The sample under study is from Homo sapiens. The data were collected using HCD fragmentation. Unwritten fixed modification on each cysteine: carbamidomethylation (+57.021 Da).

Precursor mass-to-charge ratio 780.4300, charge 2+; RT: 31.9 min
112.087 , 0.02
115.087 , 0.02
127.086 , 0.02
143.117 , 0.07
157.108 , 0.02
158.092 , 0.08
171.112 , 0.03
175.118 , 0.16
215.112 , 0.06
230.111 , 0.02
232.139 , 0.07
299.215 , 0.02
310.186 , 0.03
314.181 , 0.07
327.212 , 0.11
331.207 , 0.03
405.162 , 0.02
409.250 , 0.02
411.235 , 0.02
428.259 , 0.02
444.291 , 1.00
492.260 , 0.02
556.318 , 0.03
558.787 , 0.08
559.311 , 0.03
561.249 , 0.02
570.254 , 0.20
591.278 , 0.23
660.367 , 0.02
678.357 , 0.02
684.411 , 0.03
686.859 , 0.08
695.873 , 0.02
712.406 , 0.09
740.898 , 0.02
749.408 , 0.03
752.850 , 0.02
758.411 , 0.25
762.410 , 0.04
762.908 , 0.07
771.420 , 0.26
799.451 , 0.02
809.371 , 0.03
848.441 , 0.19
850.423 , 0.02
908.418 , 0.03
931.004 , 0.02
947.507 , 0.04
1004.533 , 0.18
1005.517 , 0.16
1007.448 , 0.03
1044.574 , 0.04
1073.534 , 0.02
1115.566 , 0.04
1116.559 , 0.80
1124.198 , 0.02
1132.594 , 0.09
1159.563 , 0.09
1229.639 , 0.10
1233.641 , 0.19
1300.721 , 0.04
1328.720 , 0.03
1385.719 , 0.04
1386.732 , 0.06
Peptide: [Acetyl]-KRTQGVSTTDLVGR
Chance of being right: 0.90
Other candidates: n/a
PTMs: acetylation on the N-terminus
Chemical formula: C64H114N22O23
Error: +1.7 ppm
Backbone bonds with an ion: 13 of 13
Measured neutral mass: 1558.845 Da
Assigned peaks: y1 at 175.118, y2 at 232.139, y3 at 331.207, y4 at 444.291, y5 at 559.311, y6 at 660.367, y8 at 848.441, y9 at 947.507, y10 at 1004.533, y11 at 1132.594, y12 at 1233.641, b1 at 171.112, b2 at 327.212, b3 at 428.259, b4 at 556.318, b6 at 712.406, b7 at 799.451, b10 at 1116.559, b10 2+ at 558.787, b11 at 1229.639, b12 at 1328.720, b13 at 1385.719, y1-H2O at 157.108, y1-NH3 at 158.092, y2-NH3 at 215.112, y3-NH3 at 314.181, y11-NH3 at 1115.566, y13-NH3 2+ at 686.859, b2-NH3 at 310.186, b3-NH3 at 411.235, b9-H2O 2+ at 492.260, a1 at 143.117, a2 at 299.215, a6 at 684.411, a12 at 1300.721, precursor-H2O 2+ at 771.420, internal TQ at 230.111, internal STTD at 405.162, immonium R-NH3 at 112.087